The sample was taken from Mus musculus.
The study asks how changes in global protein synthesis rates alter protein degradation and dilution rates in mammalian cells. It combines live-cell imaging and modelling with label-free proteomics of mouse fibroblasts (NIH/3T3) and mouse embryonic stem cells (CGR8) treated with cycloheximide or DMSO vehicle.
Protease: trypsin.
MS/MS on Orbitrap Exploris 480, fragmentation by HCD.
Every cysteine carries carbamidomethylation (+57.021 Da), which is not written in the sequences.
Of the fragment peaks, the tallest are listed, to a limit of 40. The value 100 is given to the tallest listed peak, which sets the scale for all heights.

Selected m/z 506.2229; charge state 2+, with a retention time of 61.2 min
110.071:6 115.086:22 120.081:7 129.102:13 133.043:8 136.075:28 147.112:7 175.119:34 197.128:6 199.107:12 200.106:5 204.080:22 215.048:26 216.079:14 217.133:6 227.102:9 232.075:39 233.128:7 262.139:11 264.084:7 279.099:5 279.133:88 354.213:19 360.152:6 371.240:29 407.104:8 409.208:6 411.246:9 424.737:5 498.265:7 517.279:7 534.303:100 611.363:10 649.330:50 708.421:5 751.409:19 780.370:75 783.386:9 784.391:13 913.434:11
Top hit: ACMDYPVR [near certain, 99%]
Precursor mass error: -0.1 ppm; Matched intensity: 56%; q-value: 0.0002; From protein: Pituitary tumor-transforming gene 1 protein-interacting protein (Pttg1ip, Q8R143); Protein positions: 62-69; Organism: Mus musculus; Neutral mass: 1010.431 Da; Order not fixed by the main ion series: A1-C2, P6-V7
Assigned peaks: 133.043 [C(cam) immonium], 136.075 [Y immonium], 175.119 [y1], 197.128 [int. PV], 204.080 [a2], 232.075 [b2], 279.099 [int. DY], 354.213 [y3-NH3], 371.240 [y3], 407.104 [int. CMD], 517.279 [y4-NH3], 534.303 [y4], 649.330 [y5], 780.370 [y6]